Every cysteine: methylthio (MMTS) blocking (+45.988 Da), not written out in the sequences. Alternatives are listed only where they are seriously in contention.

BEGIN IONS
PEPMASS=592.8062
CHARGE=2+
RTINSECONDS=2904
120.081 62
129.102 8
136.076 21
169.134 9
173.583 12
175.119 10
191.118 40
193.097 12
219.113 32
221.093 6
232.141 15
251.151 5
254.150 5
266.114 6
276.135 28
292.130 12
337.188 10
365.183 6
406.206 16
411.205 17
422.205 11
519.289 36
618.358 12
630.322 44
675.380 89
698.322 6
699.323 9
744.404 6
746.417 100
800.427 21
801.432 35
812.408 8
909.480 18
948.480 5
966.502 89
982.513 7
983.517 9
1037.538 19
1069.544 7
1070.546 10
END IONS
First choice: FAGYAGVISGSR [99%]
Formula: C53H81N15O16
Share of listed intensity explained: 69%
Species: Mus musculus
Precursor neutral mass: 1183.598 Da
Residues the ladder does not order: S9-S11
Annotated peaks:
746.417 → y8+
966.502 → y10+
675.380 → y7+
120.081 → Imm-F
191.118 → a2+
519.289 → y5+
219.113 → b2+
276.135 → b3+
136.076 → Imm-Y
1037.538 → y11+
909.480 → y9+
406.206 → y4+
292.130 → internal-AGY
193.097 → internal-GY-CO
618.358 → y6+
175.119 → y1+
221.093 → internal-GY

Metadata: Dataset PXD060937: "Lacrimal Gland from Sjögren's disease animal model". organism=Mus musculus. Sample details: material: lacrimal gland; strain: NOR/LtJ (NOD-derived); health: Sjögren's disease model (dry eye); time: 38 weeks of age; extract: urea lysate, S-Trap tryptic digest. The protease here was trypsin. Instrument used: Orbitrap Fusion ETD. Fragmentation used: HCD.